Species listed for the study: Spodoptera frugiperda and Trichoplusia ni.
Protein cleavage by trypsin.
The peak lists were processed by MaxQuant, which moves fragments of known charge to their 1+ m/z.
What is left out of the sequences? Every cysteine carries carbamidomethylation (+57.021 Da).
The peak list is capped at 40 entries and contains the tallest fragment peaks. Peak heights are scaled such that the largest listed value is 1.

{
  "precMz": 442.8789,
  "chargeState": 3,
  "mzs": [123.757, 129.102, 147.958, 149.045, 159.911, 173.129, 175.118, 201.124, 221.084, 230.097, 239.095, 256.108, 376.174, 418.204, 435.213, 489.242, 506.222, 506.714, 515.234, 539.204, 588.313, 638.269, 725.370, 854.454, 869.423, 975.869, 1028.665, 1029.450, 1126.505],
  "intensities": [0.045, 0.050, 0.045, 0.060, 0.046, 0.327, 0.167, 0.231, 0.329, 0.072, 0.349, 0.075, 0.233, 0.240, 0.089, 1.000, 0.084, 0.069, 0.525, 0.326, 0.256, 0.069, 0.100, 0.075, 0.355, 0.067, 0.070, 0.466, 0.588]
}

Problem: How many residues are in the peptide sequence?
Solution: 13 residues in total.

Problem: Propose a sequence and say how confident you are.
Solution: ISPCGSHVAAGDR
Certainty: high

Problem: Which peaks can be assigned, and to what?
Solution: 175.118 y1, 418.204 y4, 489.242 y5, 588.313 y6, 725.370 y7, 869.423 y9, 435.213 y9++, 1029.450 y10, 1126.505 y11, 376.174 y11+++, 201.124 b2, 515.234 b5, 506.222 y10-H2O++, 506.714 y10-NH3++, 173.129 a2, 539.204 int. PCGSH, 638.269 int. PCGSHV